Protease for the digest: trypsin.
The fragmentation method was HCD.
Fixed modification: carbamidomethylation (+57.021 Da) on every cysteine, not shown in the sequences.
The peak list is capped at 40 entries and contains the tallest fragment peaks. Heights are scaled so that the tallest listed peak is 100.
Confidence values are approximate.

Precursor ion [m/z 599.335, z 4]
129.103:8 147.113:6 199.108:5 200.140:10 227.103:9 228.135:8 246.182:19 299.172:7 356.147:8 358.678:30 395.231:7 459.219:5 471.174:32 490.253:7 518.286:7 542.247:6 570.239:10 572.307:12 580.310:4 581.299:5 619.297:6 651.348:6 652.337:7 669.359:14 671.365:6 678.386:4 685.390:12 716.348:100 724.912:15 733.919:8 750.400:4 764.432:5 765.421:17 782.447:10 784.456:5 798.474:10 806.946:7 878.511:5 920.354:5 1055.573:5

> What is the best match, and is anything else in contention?
QVALADAILINKTDLVPEEDVK
P(correct): 99%

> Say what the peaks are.
y1-H2O = 129.103, y1 = 147.113, internal-PE-CO = 199.108, a2 = 200.140, internal-PE = 227.103, b2 = 228.135, y2 = 246.182, b3 = 299.172, internal-PEE = 356.147, y6++ = 358.678, b4-NH3 = 395.231, internal-NKTD = 459.219, internal-PEED = 471.174, y4 = 490.253, internal-PEEDV = 570.239, b6-H2O = 580.310, b6-NH3 = 581.299, y5 = 619.297, b7-H2O = 651.348, b7-NH3 = 652.337, b7 = 669.359, y6 = 716.348, b14-H2O++ = 724.912, b14++ = 733.919, y13++ = 750.400, b8-H2O = 764.432, b8-NH3 = 765.421, b8 = 782.447, y14++ = 806.946

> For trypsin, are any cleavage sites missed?
1 altogether: after K12.

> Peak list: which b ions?
b2, b3, b7, b8 and b14.

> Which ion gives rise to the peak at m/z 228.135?
m/z 228.135 is assigned as b2, that is, the first 2 residues (QV), charge 1+.